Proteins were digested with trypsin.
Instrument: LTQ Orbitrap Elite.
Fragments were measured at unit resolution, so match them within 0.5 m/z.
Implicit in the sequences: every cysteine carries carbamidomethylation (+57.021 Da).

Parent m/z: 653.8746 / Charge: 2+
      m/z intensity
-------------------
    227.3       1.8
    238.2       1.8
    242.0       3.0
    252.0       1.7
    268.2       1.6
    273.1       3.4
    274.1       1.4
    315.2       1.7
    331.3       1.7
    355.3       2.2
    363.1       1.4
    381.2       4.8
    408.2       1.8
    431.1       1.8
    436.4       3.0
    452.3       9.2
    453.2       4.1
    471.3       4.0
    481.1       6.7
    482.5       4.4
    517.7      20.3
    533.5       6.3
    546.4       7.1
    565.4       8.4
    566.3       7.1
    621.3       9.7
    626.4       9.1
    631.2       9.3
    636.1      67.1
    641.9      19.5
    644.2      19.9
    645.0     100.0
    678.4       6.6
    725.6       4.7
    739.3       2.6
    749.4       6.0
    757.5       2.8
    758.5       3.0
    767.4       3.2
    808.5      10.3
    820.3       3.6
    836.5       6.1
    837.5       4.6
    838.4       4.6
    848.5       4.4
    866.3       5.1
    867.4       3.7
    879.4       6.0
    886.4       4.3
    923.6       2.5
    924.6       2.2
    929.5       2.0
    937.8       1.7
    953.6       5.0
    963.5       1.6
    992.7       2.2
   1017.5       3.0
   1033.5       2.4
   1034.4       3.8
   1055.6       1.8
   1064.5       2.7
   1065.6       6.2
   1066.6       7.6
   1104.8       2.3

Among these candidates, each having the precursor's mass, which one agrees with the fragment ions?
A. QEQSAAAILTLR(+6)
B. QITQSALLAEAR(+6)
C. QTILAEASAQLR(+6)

The answer is QITQSALLAEAR(+6), option B. Match counts for b and y ions: 1 for A, 13 for B and 1 for C.

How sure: 99%
Fragment matches: 242.0: b2, 381.2: y3, 452.3: y4, 471.3: b4, 565.4: y5, 645.0: precursor-H2O(2+), 678.4: y6, 749.4: y7, 836.5: y8, 838.4: b8-NH3, 1055.6: b10, 1065.6: y10